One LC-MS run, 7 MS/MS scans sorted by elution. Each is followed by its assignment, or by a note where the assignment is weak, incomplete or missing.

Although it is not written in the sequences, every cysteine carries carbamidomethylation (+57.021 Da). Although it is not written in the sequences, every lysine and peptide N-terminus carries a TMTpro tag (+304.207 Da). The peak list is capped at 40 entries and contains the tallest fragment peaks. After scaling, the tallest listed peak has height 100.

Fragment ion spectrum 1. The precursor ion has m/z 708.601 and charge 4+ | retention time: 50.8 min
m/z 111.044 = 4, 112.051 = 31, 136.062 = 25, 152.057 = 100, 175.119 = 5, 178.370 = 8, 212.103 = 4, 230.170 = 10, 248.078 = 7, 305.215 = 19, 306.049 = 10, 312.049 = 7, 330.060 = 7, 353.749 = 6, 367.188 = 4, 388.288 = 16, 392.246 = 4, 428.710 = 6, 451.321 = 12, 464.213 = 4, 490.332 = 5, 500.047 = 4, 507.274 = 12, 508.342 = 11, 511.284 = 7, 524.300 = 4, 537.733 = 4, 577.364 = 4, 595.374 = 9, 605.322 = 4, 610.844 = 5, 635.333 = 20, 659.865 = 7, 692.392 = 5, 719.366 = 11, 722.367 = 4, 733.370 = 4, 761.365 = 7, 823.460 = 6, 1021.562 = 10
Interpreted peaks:
m/z 305.215: whole tag
m/z 392.246: b1
m/z 451.321: y1
m/z 490.332: y2-H2O
m/z 507.274: b2
m/z 508.342: y2
m/z 511.284: y8++
m/z 577.364: y3-H2O
m/z 595.374: y3
m/z 635.333: b3
m/z 692.392: y4-NH3
m/z 722.367: b4
m/z 823.460: y6
m/z 1021.562: y8
Top hit: SDQSS[Phospho]TEDSGKPTGGNSGK (0.45); else SDQSSTEDS[Phospho]GKPTGGNSGK (0.35); else SDQSST[Phospho]EDSGKPTGGNSGK (0.15)
The peaks do not settle the modification site.

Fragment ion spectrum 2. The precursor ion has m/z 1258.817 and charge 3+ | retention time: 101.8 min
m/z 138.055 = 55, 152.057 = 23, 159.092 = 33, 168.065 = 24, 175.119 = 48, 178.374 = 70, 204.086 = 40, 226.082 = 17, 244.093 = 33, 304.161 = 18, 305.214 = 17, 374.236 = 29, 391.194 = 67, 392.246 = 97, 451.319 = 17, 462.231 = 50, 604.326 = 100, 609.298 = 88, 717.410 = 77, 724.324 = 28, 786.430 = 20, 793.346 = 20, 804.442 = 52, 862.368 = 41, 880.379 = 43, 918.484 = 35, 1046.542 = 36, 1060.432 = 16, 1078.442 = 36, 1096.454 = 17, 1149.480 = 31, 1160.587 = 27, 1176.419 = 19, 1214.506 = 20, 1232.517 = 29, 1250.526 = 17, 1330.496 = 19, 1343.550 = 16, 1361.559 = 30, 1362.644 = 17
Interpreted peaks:
m/z 159.092: imm(W)
m/z 175.119: y1
m/z 244.093: DQ internal
m/z 304.161: y2
m/z 305.214: whole tag
m/z 391.194: y3
m/z 392.246: b1
m/z 462.231: y4
m/z 604.326: b3
m/z 609.298: y5
m/z 717.410: b4
m/z 724.324: y6
m/z 786.430: b5-H2O
m/z 793.346: y7-H3PO4
m/z 804.442: b5
m/z 880.379: y8-H3PO4
m/z 918.484: b6
m/z 1046.542: b7
m/z 1160.587: b8
m/z 1176.419: y10-H3PO4
m/z 1362.644: b10
Top hit: SPDLSNQNSDQANEEWET[Phospho]AS[Phospho]ESS[Phospho]DFASER (0.75); else SPDLSNQNS[Phospho]DQANEEWET[Phospho]ASESS[Phospho]DFASER (0.10); else SPDLSNQNS[Phospho]DQANEEWETAS[Phospho]ESS[Phospho]DFASER (0.05)
The peaks do not settle the modification site.

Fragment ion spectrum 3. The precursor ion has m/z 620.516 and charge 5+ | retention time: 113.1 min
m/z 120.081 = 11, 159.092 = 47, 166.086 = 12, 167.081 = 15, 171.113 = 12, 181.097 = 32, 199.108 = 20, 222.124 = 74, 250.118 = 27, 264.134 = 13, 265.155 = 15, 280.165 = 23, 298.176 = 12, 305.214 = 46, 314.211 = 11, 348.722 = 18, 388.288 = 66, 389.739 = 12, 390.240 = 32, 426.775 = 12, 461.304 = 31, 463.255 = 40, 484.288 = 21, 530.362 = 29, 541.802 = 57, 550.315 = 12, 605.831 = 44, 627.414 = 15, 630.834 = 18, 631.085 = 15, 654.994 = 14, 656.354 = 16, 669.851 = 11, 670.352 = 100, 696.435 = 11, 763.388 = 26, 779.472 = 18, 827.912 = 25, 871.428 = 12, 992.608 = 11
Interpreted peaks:
m/z 120.081: imm(F)
m/z 159.092: imm(W)
m/z 166.086: y1
m/z 171.113: PT-CO internal
m/z 181.097: PT-H2O internal
m/z 199.108: PT internal
m/z 265.155: y2
m/z 280.165: PTV-H2O internal
m/z 298.176: PTV internal
m/z 305.214: whole tag
m/z 426.775: b2++
m/z 463.255: y4
m/z 484.288: b3++
m/z 530.362: PK internal
m/z 541.802: b4++
m/z 605.831: b5++
m/z 627.414: PPK internal
m/z 670.352: b6++
m/z 763.388: b7++
m/z 827.912: b8++
m/z 871.428: b9++
m/z 992.608: y6
Top hit: DKDDQEWESTS[Phospho]PPKPTVF (0.90); else DKDDQEWEST[Phospho]SPPKPTVF (0.05)
The peaks do not settle the modification site.

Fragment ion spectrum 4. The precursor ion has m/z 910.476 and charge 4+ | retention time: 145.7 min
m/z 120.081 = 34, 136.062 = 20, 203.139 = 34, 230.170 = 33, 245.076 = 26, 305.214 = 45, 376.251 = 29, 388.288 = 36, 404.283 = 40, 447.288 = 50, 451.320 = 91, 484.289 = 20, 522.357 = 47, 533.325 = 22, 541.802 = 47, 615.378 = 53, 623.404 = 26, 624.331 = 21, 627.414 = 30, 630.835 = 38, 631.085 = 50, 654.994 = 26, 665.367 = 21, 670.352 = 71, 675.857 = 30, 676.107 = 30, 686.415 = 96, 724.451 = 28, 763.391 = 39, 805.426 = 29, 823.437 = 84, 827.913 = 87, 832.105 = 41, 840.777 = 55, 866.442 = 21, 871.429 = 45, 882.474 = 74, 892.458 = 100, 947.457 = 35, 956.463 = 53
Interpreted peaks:
m/z 120.081: imm(F)
m/z 203.139: y2
m/z 305.214: whole tag
m/z 484.289: b3++
m/z 541.802: b4++
m/z 627.414: PPK internal
m/z 670.352: b6++
m/z 763.391: b7++
m/z 827.913: b8++
m/z 871.429: b9++
m/z 956.463: b11-H3PO4++
Top hit: DKDDQEWESTS[Phospho]PPKPTVFISGVIA (0.70); else DKDDQEWEST[Phospho]SPPKPTVFISGVIA (0.10); else none of these (0.20)
The peaks do not settle the modification site.

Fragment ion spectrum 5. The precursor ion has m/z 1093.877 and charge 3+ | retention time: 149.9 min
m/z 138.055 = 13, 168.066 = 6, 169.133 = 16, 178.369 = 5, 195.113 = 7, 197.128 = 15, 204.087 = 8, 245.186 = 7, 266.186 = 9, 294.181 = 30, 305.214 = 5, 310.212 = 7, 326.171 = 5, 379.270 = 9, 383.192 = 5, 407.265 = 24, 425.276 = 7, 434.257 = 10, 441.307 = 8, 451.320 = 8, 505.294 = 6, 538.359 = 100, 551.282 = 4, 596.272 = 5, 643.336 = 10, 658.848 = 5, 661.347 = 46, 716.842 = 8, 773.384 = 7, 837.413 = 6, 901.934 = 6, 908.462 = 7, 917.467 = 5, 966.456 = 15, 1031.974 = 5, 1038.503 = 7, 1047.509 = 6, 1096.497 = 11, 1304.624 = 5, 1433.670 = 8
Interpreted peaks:
m/z 169.133: PV-CO internal
m/z 195.113: PP internal
m/z 197.128: PV internal
m/z 245.186: y2
m/z 294.181: PPV internal
m/z 305.214: whole tag
m/z 310.212: PVL internal
m/z 326.171: EPV internal
m/z 383.192: PVEG internal
m/z 407.265: PPVL internal
m/z 434.257: b1
m/z 441.307: y4
m/z 505.294: b2
m/z 538.359: y5
m/z 551.282: PVEGPA internal
m/z 596.272: b8++
m/z 661.347: b4-H3PO4
m/z 716.842: b10++
m/z 773.384: b11++
m/z 837.413: b12++
m/z 901.934: b13++
m/z 917.467: b14-H3PO4++
m/z 966.456: b14++
m/z 1031.974: b15++
m/z 1047.509: b16-H3PO4++
m/z 1096.497: b16++
m/z 1304.624: b9
Top hit: EASS[Phospho]PPTHIQLQEEMEPVEGPAPPVLI (0.75); else EAS[Phospho]SPPTHIQLQEEMEPVEGPAPPVLI (0.20)
The peaks do not settle the modification site.

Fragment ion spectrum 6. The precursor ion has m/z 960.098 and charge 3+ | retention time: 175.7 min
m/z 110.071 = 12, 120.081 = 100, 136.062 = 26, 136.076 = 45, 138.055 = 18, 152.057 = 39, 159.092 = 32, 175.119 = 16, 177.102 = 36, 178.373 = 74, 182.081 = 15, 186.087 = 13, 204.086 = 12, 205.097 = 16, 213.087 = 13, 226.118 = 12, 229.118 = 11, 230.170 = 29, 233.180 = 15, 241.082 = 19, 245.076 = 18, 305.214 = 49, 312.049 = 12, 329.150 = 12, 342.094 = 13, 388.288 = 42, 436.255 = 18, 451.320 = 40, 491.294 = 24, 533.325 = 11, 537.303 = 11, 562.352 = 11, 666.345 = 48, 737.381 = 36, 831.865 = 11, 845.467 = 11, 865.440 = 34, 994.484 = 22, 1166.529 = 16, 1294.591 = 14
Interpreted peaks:
m/z 120.081: imm(F)
m/z 136.076: imm(Y)
m/z 182.081: y1
m/z 305.214: whole tag
m/z 329.150: y2
m/z 436.255: b1
m/z 537.303: b2
m/z 666.345: b3
m/z 737.381: b4
m/z 865.440: b5
m/z 994.484: b6
m/z 1166.529: b8
m/z 1294.591: b9
Top hit: MTEAQEDGQSTS[Phospho]ELIGQFGVGFY (0.40); else MTEAQEDGQS[Phospho]TSELIGQFGVGFY (0.25); else MTEAQEDGQST[Phospho]SELIGQFGVGFY (0.20)
The peaks do not settle the modification site.

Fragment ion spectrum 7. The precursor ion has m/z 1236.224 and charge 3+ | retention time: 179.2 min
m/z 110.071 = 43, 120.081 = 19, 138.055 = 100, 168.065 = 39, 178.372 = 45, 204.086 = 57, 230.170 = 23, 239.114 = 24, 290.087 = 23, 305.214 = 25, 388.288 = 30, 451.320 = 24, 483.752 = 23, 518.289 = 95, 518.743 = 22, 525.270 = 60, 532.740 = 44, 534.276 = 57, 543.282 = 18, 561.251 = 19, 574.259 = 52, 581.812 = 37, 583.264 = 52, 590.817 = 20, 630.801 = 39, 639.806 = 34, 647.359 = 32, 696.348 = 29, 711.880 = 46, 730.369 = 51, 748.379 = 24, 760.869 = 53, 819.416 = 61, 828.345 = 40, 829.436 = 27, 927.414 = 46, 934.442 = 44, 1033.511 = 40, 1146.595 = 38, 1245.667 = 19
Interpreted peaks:
m/z 110.071: imm(H)
m/z 239.114: HT internal
m/z 305.214: whole tag
m/z 483.752: b7-H3PO4++
m/z 518.289: b3-H3PO4
m/z 532.740: b7++
m/z 534.276: b8-H3PO4++
m/z 574.259: b8-H2O++
m/z 583.264: b8++
m/z 590.817: b9-H3PO4++
m/z 630.801: b9-H2O++
m/z 639.806: b9++
m/z 647.359: b10-H3PO4++
m/z 696.348: b10++
m/z 711.880: b11-H3PO4++
m/z 730.369: b5-H3PO4
m/z 760.869: b11++
m/z 828.345: b5
m/z 829.436: b6-H3PO4
m/z 927.414: b6
Top hit: GSS[Phospho]PDVHTLLEITEES[Phospho]DAVLVDKS[Phospho]DSD (0.25); else GSS[Phospho]PDVHTLLEITEESDAVLVDKS[Phospho]DS[Phospho]D (0.20); else GSS[Phospho]PDVHTLLEITEES[Phospho]DAVLVDKSDS[Phospho]D (0.15); else GSS[Phospho]PDVHTLLEIT[Phospho]EESDAVLVDKS[Phospho]DSD (0.10); else none of these (0.30)
The peaks do not settle the modification site.

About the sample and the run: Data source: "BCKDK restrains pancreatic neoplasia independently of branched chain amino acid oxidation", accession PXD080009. The sample comes from Mus musculus. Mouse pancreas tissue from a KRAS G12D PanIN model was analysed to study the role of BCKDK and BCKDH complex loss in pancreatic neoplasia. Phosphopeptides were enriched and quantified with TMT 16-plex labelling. Sample details: material: pancreas tissue; extract: phosphopeptide enrichment (Fe-NTA). Protease for the digest: trypsin. The peptide ions were fragmented by HCD; the mass spectrometer was Orbitrap Fusion Lumos.